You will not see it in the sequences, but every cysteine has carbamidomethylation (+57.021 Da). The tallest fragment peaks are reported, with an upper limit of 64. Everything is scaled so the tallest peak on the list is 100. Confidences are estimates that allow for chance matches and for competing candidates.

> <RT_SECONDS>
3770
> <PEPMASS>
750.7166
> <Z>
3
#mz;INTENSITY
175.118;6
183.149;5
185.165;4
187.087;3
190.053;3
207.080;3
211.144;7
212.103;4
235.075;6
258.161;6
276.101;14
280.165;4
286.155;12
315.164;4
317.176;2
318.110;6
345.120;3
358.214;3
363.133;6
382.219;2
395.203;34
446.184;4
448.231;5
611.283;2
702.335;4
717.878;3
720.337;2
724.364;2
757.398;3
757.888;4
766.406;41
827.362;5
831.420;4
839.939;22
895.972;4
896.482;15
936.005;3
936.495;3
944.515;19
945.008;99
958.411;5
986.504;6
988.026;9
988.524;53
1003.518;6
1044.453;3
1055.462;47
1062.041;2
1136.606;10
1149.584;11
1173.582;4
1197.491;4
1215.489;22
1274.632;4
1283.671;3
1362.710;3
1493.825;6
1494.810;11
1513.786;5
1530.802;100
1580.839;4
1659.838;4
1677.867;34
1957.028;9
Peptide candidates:
- GAM[Oxidation]SPLFPAGRPSQILTDGYR: 99%
PTMs: oxidation on M3
Formula: C99H156N28O30S
Calculated mass: 2249.1263 Da
Intensity explained: 37%
Bonds covered: 11 of 20
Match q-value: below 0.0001
Matched peaks: 175.12: y1 | 395.20: y3 | 611.28: y5 | 724.36: y6 | 1149.58: y10 | 1362.71: y12 | 1530.80: y14 | 1677.87: y15 | 895.97: y16++ | 944.52: y17++ | 988.03: y18++ | 276.10: b3 | 363.13: b4 | 720.34: b7 | 1513.79: y14-NH3 | 757.40: y14-NH3++ | 1957.03: y18-H2O | 212.10: b3-CH4SO | 345.12: b4-H2O | 358.21: internal PLF | 382.22: internal PAGR

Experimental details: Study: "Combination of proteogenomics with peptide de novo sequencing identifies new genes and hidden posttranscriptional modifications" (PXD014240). The sample originates from Sordaria macrospora. Peptides were generated by digestion with trypsin.